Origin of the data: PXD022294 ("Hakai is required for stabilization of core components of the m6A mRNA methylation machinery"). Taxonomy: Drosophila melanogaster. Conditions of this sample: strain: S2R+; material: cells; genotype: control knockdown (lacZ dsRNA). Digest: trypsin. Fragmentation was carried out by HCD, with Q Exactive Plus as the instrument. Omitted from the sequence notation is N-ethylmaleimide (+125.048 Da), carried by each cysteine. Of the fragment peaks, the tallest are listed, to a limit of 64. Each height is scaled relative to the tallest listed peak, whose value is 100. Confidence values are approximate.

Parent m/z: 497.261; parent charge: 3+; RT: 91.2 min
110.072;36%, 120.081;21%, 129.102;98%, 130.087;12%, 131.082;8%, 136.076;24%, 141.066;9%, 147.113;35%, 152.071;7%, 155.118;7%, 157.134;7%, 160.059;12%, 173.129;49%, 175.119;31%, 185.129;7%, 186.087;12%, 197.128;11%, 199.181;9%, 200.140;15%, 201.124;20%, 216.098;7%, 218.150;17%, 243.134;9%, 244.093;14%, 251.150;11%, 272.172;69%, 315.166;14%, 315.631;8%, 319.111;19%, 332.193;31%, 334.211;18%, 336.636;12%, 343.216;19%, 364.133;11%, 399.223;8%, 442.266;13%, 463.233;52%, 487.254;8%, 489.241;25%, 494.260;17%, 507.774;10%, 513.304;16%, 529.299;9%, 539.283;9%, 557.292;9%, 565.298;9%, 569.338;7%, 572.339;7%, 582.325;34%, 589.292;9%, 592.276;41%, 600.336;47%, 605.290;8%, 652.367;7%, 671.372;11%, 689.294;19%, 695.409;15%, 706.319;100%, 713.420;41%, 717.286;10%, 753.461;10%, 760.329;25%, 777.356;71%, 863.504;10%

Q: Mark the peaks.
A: 147.113: y1 +K, 218.150: y2 +A, 332.193: y3 +N, 463.233: y4 +M, 592.276: y5 +E, 706.319: y6 +N, 777.356: y7 +A, 489.241: y9²⁺ +SL, 200.140: b2 +AK, 442.266: b4 +EI, 513.304: b5 +A, 600.336: b6 +S, 713.420: b7 +L, 129.102: y1-H2O, 130.087: y1-NH3, 201.124: y2-NH3, 315.166: y3-NH3, 689.294: y6-NH3, 760.329: y7-NH3, 582.325: b6-H2O, 695.409: b7-H2O, 572.339: a6, 157.134: internal IA-CO, 185.129: internal IA, 186.087: internal AN, 216.098: internal NE-CO, 243.134: internal EI, 244.093: internal NE

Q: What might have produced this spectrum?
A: AKEIASLANEMNAK
Posterior probability: 99%

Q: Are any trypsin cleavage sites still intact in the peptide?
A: Yes, 1; the enzyme did not cut after K2.

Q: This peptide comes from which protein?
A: Rhea, isoform B (rhea, Q9VSL8), residues 1871 to 1884 (other genes whose proteins hold it: 1).